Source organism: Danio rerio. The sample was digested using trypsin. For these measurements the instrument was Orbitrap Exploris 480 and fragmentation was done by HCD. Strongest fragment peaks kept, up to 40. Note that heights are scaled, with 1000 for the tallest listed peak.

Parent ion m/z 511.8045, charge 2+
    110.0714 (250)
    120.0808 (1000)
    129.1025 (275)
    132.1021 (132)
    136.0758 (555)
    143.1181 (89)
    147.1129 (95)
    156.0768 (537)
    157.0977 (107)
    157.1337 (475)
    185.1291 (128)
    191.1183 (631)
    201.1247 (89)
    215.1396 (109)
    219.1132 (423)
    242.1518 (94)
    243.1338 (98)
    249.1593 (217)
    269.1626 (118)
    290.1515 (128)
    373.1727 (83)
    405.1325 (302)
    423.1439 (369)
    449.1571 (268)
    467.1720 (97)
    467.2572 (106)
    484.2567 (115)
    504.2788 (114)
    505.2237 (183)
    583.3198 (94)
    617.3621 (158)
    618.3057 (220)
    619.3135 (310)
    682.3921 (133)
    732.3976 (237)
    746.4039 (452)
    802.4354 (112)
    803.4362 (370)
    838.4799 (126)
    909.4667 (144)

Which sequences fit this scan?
{"AIGVVVATGVH": "confident, 99%"}

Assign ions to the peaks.
156.0768 y1 | 157.1337 a2 | 110.0714 Imm-H | 682.3921 y7 | 185.1291 b2 | 838.4799 y9 | 484.2567 y5 | 583.3198 y6 | 242.1518 b3

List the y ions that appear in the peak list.
y1, y5, y6, y7 and y9.

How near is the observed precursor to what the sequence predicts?
That is an error of +2.4 ppm, since the calculated m/z is 511.8033.

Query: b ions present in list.
b2 and b3.

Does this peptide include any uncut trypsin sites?
Zero missed sites.